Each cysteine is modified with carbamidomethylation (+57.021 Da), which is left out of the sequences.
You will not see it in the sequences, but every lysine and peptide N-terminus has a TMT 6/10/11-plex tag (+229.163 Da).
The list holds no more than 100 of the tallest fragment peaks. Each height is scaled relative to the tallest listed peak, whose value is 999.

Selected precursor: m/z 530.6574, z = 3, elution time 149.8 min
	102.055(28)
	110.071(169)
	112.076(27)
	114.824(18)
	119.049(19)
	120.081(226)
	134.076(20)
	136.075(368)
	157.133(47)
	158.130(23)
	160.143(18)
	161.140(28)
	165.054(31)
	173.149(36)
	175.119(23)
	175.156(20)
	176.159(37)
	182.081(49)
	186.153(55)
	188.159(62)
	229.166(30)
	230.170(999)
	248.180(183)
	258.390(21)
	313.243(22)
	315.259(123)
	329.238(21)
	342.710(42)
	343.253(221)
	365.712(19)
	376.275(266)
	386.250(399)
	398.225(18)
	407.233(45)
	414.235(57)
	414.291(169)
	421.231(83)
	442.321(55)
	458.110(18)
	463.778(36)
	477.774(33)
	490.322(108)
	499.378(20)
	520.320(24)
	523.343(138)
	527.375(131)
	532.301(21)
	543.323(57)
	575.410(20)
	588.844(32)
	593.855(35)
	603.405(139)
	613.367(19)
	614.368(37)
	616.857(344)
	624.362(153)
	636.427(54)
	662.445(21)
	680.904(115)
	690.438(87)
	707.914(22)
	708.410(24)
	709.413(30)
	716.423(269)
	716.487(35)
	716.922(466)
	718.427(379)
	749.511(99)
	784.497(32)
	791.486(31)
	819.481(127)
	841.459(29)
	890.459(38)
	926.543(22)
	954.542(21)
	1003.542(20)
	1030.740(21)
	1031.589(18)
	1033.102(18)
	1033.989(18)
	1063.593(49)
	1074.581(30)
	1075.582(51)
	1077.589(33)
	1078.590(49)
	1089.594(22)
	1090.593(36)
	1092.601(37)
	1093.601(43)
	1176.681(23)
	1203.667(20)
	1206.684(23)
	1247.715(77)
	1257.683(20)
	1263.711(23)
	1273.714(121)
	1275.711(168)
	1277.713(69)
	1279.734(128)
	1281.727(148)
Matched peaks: 376.28 y1, 523.34 y2, 636.43 y3, 749.51 y4, 1063.59 y6, 532.30 y6++, 1176.68 y7, 588.84 y7++, 1247.72 y8, 624.36 y8++, 343.25 b1, 414.29 b2, 527.38 b3, 690.44 b4, 841.46 b5, 954.54 b6, 315.26 a1, 499.38 a3, 662.45 a4, 120.08 imm F, 136.08 imm Y, 230.17 tag ion
Assignment: IAIYELLFK with a sodium ion in place of a proton (+21.982 Da); the site is not settled
ID confidence: 90%
Neutral mass: 1588.950 Da

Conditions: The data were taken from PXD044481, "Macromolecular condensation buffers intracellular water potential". The sample was sourced from Mus musculus. Experimental condition: material: primary lung fibroblasts; tmt channels: control, hypoosmotic, hyperosmotic, low temperature, high temperature (duplicates) mixed in one run. Digested with trypsin. Acquisition details: instrument Q Exactive, fragmentation HCD.